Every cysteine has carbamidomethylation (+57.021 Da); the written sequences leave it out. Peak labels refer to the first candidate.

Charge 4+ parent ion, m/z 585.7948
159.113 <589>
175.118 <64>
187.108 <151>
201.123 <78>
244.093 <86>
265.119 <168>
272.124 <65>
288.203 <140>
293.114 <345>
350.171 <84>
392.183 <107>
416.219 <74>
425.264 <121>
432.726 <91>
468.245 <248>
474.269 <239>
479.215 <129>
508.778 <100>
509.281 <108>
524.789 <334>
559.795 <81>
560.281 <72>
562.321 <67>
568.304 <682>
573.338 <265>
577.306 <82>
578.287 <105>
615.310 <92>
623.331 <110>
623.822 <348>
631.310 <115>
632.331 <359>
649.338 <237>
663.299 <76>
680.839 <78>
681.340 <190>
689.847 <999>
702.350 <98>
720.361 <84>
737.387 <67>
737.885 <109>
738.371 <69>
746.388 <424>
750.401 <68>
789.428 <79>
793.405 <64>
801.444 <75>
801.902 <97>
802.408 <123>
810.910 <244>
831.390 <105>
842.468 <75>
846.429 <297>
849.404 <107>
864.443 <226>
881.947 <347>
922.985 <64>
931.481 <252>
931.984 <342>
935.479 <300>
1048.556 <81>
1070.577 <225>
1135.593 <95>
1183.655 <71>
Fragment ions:
175.118,y1 +R
288.203,y2 +L
425.264,y3 +H
562.321,y4 +H
750.401,y6 +TS
864.443,y7 +N
432.726,y7²⁺
935.479,y8 +A
468.245,y8²⁺
1048.556,y9 +L
524.789,y9²⁺
1135.593,y10 +S
568.304,y10²⁺
632.331,y11²⁺ +Q
689.847,y12²⁺ +D
746.388,y13²⁺ +I
810.910,y14²⁺ +E
846.429,y15²⁺ +A
881.947,y16²⁺ +A
931.481,y17²⁺ +V
187.108,b2 +SV
350.171,b3 +Y
479.215,b4 +E
578.287,b5 +V
720.361,b7 +AA
849.404,b8 +E
559.795,y10-NH3²⁺
623.331,y11-H2O²⁺
623.822,y11-NH3²⁺
680.839,y12-H2O²⁺
681.340,y12-NH3²⁺
737.387,y13-H2O²⁺
737.885,y13-NH3²⁺
801.902,y14-H2O²⁺
631.310,b6-H2O
702.350,b7-H2O
831.390,b8-H2O
159.113,a2
201.123,internal SL
244.093,internal DQ
265.119,internal YE-CO
272.124,internal AAE
293.114,internal YE
392.183,internal VYE
802.408,y14-H2O²⁺ iso1
931.984,y17²⁺ iso1
Peptide: SVYEVAAEIDQSLANTSHHLR
ID confidence: firm
Mods: none
Calculated monoisotopic mass: 2339.1506 Da
Precursor error: -0.2 ppm
Matched intensity: 82%
Backbone bonds with an ion: 18 of 20
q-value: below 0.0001
Taxon: Ferrimicrobium acidiphilum
Measured neutral mass: 2339.150 Da
Probably co-isolated: AKLETLADLDIVGEIR (3+), giving y4 474.269, y5 573.338, y7 801.444, b8 842.468, b10 1070.577, b11 1183.655

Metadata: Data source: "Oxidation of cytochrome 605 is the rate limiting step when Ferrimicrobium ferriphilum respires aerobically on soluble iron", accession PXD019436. The sample was prepared from Ferrimicrobium acidiphilum DSM 19497. The sample: strain: DSM 19497; material: cells. Cleavage enzyme: trypsin. MS2 spectra: HCD, acquired on Orbitrap Fusion.